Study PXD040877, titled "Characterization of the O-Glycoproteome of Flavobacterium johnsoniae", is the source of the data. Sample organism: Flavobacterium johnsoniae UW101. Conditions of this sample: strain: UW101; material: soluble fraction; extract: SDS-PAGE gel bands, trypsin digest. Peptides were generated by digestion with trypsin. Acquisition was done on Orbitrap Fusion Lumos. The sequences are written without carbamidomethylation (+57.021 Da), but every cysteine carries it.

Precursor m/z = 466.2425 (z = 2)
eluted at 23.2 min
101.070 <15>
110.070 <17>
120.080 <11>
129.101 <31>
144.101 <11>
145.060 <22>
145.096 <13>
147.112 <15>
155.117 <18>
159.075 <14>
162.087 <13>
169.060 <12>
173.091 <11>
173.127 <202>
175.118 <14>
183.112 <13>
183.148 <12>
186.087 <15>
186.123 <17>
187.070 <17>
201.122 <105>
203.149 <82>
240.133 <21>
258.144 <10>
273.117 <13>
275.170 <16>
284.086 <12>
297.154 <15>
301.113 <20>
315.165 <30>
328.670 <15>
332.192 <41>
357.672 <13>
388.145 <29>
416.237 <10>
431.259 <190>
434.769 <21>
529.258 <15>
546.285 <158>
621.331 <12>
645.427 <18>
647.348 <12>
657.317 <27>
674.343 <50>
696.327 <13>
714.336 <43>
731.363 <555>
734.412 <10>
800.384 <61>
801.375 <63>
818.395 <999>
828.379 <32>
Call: ISGQDVER[Dimethyl], 0.90
Calculated monoisotopic mass: 930.4771 Da | Error: -7.1 ppm | Intensity explained: 88% | Bonds covered: 7 of 7 | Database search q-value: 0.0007 | Protein match: oxoglutarate dehydrogenase (succinyl-transferring) (kgd, A5FKI2) | Residues: 607-614
Labelled peaks:
101.070 <15> Q immonium
110.070 <17> unassigned
120.080 <11> unassigned
129.101 <31> unassigned
144.101 <11> unassigned
145.060 <22> SG internal
145.096 <13> unassigned
147.112 <15> unassigned
155.117 <18> unassigned
159.075 <14> unassigned
162.087 <13> unassigned
169.060 <12> unassigned
173.091 <11> unassigned
173.127 <202> a2
175.118 <14> unassigned
183.112 <13> b2-H2O
183.148 <12> unassigned
186.087 <15> GQ internal
186.123 <17> y1-NH3
187.070 <17> unassigned
201.122 <105> b2
203.149 <82> y1
240.133 <21> b3-H2O
258.144 <10> b3
273.117 <13> SGQ internal
275.170 <16> unassigned
284.086 <12> unassigned
297.154 <15> unassigned
301.113 <20> GQD internal
315.165 <30> y2-NH3
328.670 <15> y5-H2O²⁺
332.192 <41> y2
357.672 <13> y6-NH3²⁺
388.145 <29> SGQD internal
416.237 <10> unassigned
431.259 <190> y3
434.769 <21> unassigned
529.258 <15> y4-NH3
546.285 <158> y4
621.331 <12> unassigned
645.427 <18> unassigned
647.348 <12> unassigned
657.317 <27> y5-NH3
674.343 <50> y5
696.327 <13> unassigned
714.336 <43> y6-NH3
731.363 <555> y6
734.412 <10> unassigned
800.384 <61> y7-H2O
801.375 <63> y7-NH3
818.395 <999> y7
828.379 <32> unassigned